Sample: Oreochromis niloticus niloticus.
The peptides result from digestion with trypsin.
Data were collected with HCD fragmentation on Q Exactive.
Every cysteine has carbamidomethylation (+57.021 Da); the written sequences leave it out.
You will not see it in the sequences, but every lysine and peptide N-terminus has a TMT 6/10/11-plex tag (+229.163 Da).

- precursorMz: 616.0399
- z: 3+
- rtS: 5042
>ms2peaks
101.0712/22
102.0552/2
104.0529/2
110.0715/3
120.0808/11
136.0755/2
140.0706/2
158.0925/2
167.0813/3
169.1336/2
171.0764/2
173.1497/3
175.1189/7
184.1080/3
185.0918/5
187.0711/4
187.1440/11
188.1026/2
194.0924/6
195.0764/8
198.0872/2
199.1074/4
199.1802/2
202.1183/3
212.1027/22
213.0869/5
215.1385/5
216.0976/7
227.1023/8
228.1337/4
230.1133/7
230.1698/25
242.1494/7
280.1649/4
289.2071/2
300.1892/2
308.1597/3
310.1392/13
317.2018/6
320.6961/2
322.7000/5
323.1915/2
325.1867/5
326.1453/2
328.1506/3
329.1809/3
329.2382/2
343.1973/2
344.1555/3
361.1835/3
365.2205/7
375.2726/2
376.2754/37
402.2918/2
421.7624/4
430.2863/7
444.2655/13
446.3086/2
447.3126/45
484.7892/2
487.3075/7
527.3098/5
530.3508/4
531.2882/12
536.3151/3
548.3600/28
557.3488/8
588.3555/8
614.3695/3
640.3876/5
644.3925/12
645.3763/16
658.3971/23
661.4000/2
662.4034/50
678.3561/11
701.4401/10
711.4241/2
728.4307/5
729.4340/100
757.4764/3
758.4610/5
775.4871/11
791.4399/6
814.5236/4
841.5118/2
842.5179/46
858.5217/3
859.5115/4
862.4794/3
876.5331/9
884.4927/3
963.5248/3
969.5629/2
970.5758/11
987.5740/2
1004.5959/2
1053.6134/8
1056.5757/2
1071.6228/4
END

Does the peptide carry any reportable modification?
No.

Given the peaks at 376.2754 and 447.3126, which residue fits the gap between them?
The gap equals 71.0372 and corresponds to alanine (A), which has a residue mass of 71.0371.

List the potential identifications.
SIGELIQTLNTAK, 99%

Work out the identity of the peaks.
b5 729.4340, y4 662.4034, b6 842.5179, y2 447.3126, y1 376.2754, y3 548.3600, whole tag 230.1698, internal QT-H2O 212.1027, imm(Q) 101.0712, y4-NH3 645.3763, y4-H2O 644.3925, b7 970.5758, y5 775.4871, internal TL-CO 187.1440, a5 701.4401, y6 876.5331, b8-H2O 1053.6134, internal NT 216.0976, internal QT 230.1133, b3 487.3075, b2 430.2863, internal IQ 242.1494, b1 317.2018, internal IQT-H2O 325.1867, y5-NH3 758.4610, y4-H2O^2 322.7000, internal TL 215.1385, internal LN 228.1337, a6 814.5236, y6-NH3 859.5115, b8 1071.6228, y3-H2O 530.3508, internal GE 187.0711, internal QT-CO 202.1183, y5-H2O 757.4764, y6-H2O 858.5217, internal TLN 329.1809, y4-NH3^2 323.1915, imm(E) 102.0552, b5-H2O 711.4241, internal NT-H2O 198.0872, y7 1004.5959, y7-NH3 987.5740, internal NT-CO 188.1026, a2 402.2918, a1 289.2071, internal IQT 343.1973

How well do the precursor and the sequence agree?
Theoretical m/z = 616.0398, thus error = +0.1 ppm.

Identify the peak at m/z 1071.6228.
You are looking at b8 at m/z 1071.6228, which corresponds to the first 8 residues (SIGELIQT), charge 1+.

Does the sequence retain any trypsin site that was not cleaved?
The peptide contains none.

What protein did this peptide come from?
Triosephosphate isomerase (TPI1, A0A669F7U7), residues 19 to 31.